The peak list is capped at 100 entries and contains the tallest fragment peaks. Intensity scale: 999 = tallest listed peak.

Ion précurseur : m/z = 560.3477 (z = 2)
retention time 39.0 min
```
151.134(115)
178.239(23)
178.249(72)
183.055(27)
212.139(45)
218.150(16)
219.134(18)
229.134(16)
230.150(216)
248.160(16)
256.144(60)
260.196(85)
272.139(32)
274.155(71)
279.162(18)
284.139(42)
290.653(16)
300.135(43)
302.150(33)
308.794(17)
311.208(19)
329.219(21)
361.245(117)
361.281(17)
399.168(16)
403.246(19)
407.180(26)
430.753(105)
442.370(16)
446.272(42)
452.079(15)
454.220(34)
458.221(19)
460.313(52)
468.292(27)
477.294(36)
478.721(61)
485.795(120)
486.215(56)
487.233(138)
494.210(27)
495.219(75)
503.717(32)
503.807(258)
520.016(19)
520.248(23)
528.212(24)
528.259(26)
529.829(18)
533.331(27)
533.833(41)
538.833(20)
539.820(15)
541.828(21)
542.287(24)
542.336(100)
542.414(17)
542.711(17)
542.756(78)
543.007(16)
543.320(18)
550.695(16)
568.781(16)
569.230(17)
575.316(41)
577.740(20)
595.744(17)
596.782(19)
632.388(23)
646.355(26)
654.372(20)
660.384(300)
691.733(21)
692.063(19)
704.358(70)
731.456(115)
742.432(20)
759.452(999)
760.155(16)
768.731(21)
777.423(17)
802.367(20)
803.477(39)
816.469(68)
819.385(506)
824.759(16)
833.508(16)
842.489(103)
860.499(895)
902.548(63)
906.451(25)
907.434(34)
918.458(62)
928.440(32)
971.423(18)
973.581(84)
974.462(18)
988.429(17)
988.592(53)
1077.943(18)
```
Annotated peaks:
212.14  int TK-H2O
230.15  int TK
260.20  y2
311.21  int VTK-H2O
329.22  int VTK
361.25  y3
403.25  b3
430.75  b8++
460.31  y4
485.80  b9-H2O++
632.39  a6
660.38  b6
731.46  a7
742.43  b7-NH3
759.45  b7
842.49  b8-H2O
860.50  b8
988.59  b9
Top candidate: RVFTGVVTKL (prob. 0.98)
Modifications: none; Chemical formula: C52H90N14O13; Intensity explained: 49%; Backbone bonds with an ion: 5 of 9; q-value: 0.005; Source protein: Cell division cycle and apoptosis regulator protein 1 (CCAR1, Q8IX12); Species: Homo sapiens; Residues the ladder does not order: R1-F3, T4-V6

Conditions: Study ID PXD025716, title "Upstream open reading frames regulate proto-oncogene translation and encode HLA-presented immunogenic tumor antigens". Species: Homo sapiens. Sample conditions: material: CD34-enriched hematopoietic progenitor cells from mobilized blood; clinical group: benign (no hematological malignancy); extract: HLA class I peptides (W6/32 immunoaffinity); method: nano-LC-MS/MS, Orbitrap Fusion Lumos, CID, positive. Enzyme field: none; sample not digested. Precursor fragmentation: CID.